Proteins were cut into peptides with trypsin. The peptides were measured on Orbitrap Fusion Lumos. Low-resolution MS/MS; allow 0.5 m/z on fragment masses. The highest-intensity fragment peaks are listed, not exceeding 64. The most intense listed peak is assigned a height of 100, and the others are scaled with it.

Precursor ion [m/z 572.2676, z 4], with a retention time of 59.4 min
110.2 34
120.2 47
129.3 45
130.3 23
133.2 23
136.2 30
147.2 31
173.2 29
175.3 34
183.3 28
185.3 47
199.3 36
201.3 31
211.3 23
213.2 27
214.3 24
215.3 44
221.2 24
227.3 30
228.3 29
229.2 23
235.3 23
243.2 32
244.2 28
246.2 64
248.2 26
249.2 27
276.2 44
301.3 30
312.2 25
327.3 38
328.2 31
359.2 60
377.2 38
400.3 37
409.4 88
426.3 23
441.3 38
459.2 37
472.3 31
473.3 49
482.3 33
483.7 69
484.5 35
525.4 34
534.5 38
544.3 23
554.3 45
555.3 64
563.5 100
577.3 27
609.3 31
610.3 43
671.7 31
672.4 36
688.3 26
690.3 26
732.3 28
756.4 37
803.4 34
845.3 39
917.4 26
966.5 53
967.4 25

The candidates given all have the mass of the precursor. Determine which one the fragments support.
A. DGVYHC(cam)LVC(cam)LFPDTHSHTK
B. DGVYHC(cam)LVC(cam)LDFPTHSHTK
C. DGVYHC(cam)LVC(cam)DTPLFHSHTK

Best fit: C
Totals of matched b and y ions: 11 for A, 10 for B and 15 for C.

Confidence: high, 99%
Interpreted peaks: y1+ = 147.2, y2+ = 248.2, y4+ = 472.3, y5+ = 609.3, y6+ = 756.4, y8+ = 966.5, y9++ = 534.5, y11++ = 671.7, b2+ = 173.2, b6+ = 732.3, b7+ = 845.3, b10++ = 610.3, y15-H2O++ = 917.4, imm. H = 110.2, imm. F = 120.2, imm. Y = 136.2, y8+ iso1 = 967.4